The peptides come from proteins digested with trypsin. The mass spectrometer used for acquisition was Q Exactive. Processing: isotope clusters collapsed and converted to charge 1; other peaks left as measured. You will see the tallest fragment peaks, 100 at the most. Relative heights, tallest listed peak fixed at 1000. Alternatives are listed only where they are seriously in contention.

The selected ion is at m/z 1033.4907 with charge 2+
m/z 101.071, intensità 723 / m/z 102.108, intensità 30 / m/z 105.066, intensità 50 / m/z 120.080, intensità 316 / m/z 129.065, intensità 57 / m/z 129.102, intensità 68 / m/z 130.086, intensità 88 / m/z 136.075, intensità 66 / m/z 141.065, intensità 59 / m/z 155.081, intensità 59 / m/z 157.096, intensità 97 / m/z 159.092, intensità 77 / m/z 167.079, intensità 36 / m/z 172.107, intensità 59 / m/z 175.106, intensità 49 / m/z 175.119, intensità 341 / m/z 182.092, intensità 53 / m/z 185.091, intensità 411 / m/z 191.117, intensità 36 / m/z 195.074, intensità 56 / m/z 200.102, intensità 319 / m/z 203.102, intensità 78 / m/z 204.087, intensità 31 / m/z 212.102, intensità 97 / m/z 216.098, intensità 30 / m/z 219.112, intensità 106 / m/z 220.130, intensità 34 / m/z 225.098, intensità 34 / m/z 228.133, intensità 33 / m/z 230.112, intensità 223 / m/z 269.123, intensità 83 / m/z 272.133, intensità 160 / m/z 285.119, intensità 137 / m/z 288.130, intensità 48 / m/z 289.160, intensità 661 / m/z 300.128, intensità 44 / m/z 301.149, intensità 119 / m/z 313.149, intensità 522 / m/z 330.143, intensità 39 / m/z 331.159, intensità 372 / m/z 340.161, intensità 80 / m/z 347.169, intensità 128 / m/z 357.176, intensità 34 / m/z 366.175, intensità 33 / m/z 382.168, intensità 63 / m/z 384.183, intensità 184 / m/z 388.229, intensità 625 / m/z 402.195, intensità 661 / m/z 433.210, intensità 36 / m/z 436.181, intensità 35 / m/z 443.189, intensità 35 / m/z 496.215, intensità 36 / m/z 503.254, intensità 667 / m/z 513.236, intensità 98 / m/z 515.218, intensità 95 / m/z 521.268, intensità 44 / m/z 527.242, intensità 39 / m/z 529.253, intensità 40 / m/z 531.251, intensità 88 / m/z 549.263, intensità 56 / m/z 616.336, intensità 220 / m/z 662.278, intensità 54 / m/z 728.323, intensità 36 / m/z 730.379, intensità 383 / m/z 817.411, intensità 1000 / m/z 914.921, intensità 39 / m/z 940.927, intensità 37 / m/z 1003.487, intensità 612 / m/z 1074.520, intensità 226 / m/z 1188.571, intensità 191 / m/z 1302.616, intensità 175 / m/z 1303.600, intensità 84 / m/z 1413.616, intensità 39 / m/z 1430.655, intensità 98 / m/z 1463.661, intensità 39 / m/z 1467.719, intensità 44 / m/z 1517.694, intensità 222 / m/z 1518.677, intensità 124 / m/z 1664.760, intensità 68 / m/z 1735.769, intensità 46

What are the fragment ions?
m/z 175.119: y(1)+
m/z 289.160: y(2)+
m/z 388.229: y(3)+
m/z 503.254: y(4)+
m/z 616.336: y(5)+
m/z 730.379: y(6)+
m/z 817.411: y(7)+
m/z 1003.487: y(8)+
m/z 1074.520: y(9)+
m/z 1188.571: y(10)+
m/z 1302.616: y(11)+
m/z 1430.655: y(12)+
m/z 1517.694: y(13)+
m/z 1664.760: y(14)+
m/z 203.102: b(2)+
m/z 331.159: b(3)+
m/z 402.195: b(4)+
m/z 549.263: b(5)+
m/z 272.133: y(2)-NH3+
m/z 529.253: y(9)-NH3++
m/z 185.091: b(2)-H2O+
m/z 313.149: b(3)-H2O+
m/z 384.183: b(4)-H2O+
m/z 531.251: b(5)-H2O+
m/z 175.106: a(2)+
m/z 521.268: a(5)+
m/z 172.107: int. QA-CO
m/z 191.117: int. AF-CO
m/z 200.102: int. QA
m/z 212.102: int. TQ-H2O
m/z 216.098: int. SQ
m/z 219.112: int. AF
m/z 228.133: int. NL
m/z 230.112: int. TQ
m/z 300.128: int. NNA
m/z 301.149: int. TQA
m/z 347.169: int. QAF
m/z 101.071: imm(Q)
m/z 120.080: imm(F)
m/z 159.092: imm(W)

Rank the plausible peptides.
TTQAFSQNNAWSNLDVNR (99%)

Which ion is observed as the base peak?
At m/z 817.411 the ion is y(7)+, which denotes the last 7 residues (SNLDVNR), charge 1+.

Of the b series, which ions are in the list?
b2, b3, b4 and b5.

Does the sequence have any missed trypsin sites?
Missed sites: 0.